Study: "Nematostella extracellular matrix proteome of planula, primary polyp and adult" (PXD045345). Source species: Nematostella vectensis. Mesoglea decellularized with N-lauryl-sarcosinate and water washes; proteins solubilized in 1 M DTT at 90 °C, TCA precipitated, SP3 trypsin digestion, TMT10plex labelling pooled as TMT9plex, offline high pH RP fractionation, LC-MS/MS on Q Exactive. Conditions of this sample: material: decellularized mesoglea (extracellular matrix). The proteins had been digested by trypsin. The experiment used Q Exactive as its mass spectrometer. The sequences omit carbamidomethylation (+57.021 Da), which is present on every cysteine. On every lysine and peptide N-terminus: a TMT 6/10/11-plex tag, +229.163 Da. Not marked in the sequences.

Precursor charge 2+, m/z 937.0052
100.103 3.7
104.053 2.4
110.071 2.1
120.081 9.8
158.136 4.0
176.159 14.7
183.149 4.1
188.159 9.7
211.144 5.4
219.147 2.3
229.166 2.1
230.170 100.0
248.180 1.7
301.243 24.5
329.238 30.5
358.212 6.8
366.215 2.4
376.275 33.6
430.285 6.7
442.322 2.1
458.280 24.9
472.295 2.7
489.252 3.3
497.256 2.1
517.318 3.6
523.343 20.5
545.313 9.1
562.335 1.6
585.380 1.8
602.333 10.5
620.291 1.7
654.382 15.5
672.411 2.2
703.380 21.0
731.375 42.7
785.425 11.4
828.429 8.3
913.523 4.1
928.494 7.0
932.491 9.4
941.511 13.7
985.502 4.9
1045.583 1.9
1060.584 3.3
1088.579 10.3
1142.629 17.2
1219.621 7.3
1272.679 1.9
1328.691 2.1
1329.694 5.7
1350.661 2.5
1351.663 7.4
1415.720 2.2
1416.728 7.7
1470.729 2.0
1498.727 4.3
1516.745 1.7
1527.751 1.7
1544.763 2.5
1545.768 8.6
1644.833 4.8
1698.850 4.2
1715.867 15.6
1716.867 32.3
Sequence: VESGEPLFMMFK
Posterior probability: 99%
PTMs: only the fixed ones
Elemental formula: C81[13C]8H139N15[15N]2O22S2
Theoretical neutral mass: 1871.9931 Da
Error: +1.5 ppm
Explained intensity: 76%
Cleavages seen: 11 of 11
Precursor neutral mass: 1871.996 Da
Annotation:
immonium M	104.053
immonium F	120.081
internal-PL-CO	183.149
internal-PL	211.144
intact tag	230.170
a1	301.243
b1	329.238
internal-PLF	358.212
y1	376.275
a2	430.285
b2	458.280
internal-PLFM	489.252
a3	517.318
y2	523.343
b3	545.313
b4	602.333
internal-PLFMM	620.291
y3	654.382
a5	703.380
b5	731.375
y4	785.425
b6	828.429
a7	913.523
p-NH3++	928.494
y5	932.491
b7	941.511
y6	1045.583
a8	1060.584
b8	1088.579
y7	1142.629
b9	1219.621
y9	1328.691
b10	1350.661
y10	1415.720
y11-NH3	1527.751
y11	1544.763